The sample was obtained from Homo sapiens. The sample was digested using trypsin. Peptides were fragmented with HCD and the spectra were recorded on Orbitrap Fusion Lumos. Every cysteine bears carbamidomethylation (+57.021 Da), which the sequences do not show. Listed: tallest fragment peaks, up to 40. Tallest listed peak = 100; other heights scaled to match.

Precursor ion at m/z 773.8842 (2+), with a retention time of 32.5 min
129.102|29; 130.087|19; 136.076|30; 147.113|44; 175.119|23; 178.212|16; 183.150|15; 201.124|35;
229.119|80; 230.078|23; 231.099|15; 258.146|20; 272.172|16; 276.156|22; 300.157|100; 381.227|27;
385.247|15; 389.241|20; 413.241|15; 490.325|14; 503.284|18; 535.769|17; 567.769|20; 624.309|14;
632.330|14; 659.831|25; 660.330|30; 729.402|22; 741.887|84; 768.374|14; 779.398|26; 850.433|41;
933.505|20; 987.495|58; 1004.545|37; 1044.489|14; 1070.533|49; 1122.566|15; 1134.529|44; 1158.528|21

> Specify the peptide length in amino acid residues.
13 residues in total.

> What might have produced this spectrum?
VEAIM[+15.9949]HAFENLEK 99%

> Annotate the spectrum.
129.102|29 y(1)-H2O; 130.087|19 y(1)-NH3; 136.076|30 ?; 147.113|44 y(1); 175.119|23 ?; 178.212|16 ?; 183.150|15 ?; 201.124|35 a(2);
229.119|80 b(2); 230.078|23 ?; 231.099|15 ?; 258.146|20 y(2)-H2O; 272.172|16 ?; 276.156|22 y(2); 300.157|100 b(3); 381.227|27 ?;
385.247|15 a(4); 389.241|20 y(3); 413.241|15 b(4); 490.325|14 ?; 503.284|18 y(4); 535.769|17 y(9)-CH4SO^2+; 567.769|20 y(9)^2+; 624.309|14 y(10)^2+;
632.330|14 y(5); 659.831|25 y(11)^2+; 660.330|30 y(11)^2+ isotope; 729.402|22 ?; 741.887|84 p-CH4SO^2+; 768.374|14 b(7); 779.398|26 y(6); 850.433|41 y(7);
933.505|20 ?; 987.495|58 y(8); 1004.545|37 ?; 1044.489|14 b(9); 1070.533|49 y(9)-CH4SO; 1122.566|15 ?; 1134.529|44 y(9); 1158.528|21 b(10)